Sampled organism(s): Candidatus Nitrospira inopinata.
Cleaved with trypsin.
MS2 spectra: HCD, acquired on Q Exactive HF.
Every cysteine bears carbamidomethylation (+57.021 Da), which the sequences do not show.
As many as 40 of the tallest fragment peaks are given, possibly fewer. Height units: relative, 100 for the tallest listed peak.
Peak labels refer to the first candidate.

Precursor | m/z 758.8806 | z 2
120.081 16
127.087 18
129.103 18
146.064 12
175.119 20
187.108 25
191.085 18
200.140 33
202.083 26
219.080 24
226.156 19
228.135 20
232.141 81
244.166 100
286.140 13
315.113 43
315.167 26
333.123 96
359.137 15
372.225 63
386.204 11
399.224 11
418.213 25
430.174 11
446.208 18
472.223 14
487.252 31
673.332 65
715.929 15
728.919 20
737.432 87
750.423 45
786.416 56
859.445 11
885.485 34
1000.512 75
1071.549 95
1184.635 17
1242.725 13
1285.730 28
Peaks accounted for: 244.166 is y2, 372.225 is y4, 487.252 is y5, 673.332 is y6, 786.416 is y7, 885.485 is y8, 1000.512 is y9, 1071.549 is y10, 1184.635 is y11, 219.080 is b2, 333.123 is b3, 446.208 is b4, 129.103 is y1-H2O, 226.156 is y2-H2O, 315.113 is b3-H2O, 191.085 is a2, 418.213 is a4, 200.140 is int. NL-CO, 202.083 is int. SN, 228.135 is int. NL, 286.140 is int. ADV, 315.167 is int. SNL, 359.137 is int. WN(+0.98)G, 386.204 is int. SNLA, 399.224 is int. LADV, 430.174 is int. WN(+0.98)GA, 472.223 is int. IWN(+0.98)G
Interpretation: MSNLADVIWN(+0.98)GAPK 0.99
PTMs: deamidation on N10
Chemical formula: C67H105N17O21S
Monoisotopic mass: 1515.7392 Da
Mass error: +4.9 ppm
Measured neutral mass: 1515.747 Da
Order taken from the database: M1-S2, G11-A12, P13-K14